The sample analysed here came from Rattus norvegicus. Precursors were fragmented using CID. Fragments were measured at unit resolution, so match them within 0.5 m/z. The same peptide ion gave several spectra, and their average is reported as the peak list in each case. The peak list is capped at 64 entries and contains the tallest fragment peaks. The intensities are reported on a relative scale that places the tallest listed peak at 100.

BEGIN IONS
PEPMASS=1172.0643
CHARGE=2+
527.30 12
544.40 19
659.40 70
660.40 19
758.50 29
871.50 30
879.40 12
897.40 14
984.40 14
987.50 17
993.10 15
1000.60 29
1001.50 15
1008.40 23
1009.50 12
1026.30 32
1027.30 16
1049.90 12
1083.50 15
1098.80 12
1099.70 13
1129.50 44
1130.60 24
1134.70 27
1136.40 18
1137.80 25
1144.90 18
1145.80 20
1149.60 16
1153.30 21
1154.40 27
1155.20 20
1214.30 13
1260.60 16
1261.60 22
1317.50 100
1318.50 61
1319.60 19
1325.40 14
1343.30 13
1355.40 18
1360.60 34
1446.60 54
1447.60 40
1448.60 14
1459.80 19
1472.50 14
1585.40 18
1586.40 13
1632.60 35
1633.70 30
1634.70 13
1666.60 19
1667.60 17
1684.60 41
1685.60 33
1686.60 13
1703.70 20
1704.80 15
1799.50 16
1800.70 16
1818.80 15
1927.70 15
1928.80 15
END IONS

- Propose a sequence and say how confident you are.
  YTFLDAWEGMEELVDQGLVK
Match confidence: 99%

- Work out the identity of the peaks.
  y5-NH3 at 527.30, y5 at 544.40, y6 or y12++ at 659.40, y7 at 758.50, y8 at 871.50, b7-H2O at 879.40, b7 at 897.40, y9 at 1000.60, y9 iso1 at 1001.50, b8-H2O at 1008.40, b8-H2O iso1 at 1009.50, b8 at 1026.30, b8 iso1 at 1027.30, b9 at 1083.50, y10 at 1129.50, y10 iso1 at 1130.60, b10 at 1214.30, y11 at 1260.60, y12 at 1317.50, y12 iso1 at 1318.50, b11-H2O at 1325.40, b11 at 1343.30, y13 at 1446.60, y13 iso1 at 1447.60, b12 at 1472.50, b13 at 1585.40, b13 iso1 at 1586.40, y14 at 1632.60, y14 iso1 at 1633.70, b14-H2O at 1666.60, b14-H2O iso1 at 1667.60, b14 at 1684.60, b14 iso1 at 1685.60, y15 at 1703.70, y15 iso1 at 1704.80, b15 at 1799.50, b15 iso1 at 1800.70, y16 at 1818.80, b16 at 1927.70, b16 iso1 at 1928.80

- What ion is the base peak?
  For m/z 1317.50, the assignment is y12: the last 12 residues (GMEELVDQGLVK), charge 1+.

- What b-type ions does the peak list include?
  b7, b8, b9, b10, b11, b12, b13, b14, b15 and b16.